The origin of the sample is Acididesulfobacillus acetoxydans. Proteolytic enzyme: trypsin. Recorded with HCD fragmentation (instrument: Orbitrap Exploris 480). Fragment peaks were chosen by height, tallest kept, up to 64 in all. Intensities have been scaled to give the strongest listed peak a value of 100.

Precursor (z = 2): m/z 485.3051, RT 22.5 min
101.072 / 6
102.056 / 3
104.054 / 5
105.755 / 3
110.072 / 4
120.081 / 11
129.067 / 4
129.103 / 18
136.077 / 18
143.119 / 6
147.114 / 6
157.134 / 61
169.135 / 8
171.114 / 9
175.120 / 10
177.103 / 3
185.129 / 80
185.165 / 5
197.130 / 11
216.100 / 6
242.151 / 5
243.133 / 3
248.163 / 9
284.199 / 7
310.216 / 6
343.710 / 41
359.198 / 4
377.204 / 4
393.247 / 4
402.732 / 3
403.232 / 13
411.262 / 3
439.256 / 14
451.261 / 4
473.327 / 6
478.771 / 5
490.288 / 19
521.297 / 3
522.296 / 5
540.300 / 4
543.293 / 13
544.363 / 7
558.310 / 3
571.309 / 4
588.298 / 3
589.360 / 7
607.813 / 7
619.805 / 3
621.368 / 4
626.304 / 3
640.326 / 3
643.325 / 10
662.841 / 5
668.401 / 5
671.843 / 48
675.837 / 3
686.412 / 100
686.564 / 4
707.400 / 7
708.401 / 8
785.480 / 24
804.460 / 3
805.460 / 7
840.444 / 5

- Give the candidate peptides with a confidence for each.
  AIVPVLETK
Posterior probability: 0.99
Runners-up: none close

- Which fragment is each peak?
  147.114 -> y1 +K | 248.163 -> y2 +T | 377.204 -> y3 +E | 490.288 -> y4 +L | 589.360 -> y5 +V | 686.412 -> y6 +P | 343.710 -> y6^2 | 785.480 -> y7 +V | 393.247 -> y7^2 | 185.129 -> b2 +AI | 284.199 -> b3 +V | 129.103 -> y1-18 | 359.198 -> y3-18 | 668.401 -> y6-18 | 157.134 -> a2 | 169.135 -> int(VP-28) | 197.130 -> int(VP) | 243.133 -> int(LE) | 310.216 -> int(IVP) | 439.256 -> int(PVLE) | 102.056 -> imm E

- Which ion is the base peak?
  The identity of the m/z 686.412 peak is y6: the last 6 residues (PVLETK), charge 1+.

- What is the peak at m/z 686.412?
  m/z: 686.412 | Ion: y6 | Description: the last 6 residues (PVLETK), charge 1+

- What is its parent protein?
  Metallo-dependent phosphatase-like (DEACI_1277, A0A8S0WMK1), residues 42 to 50.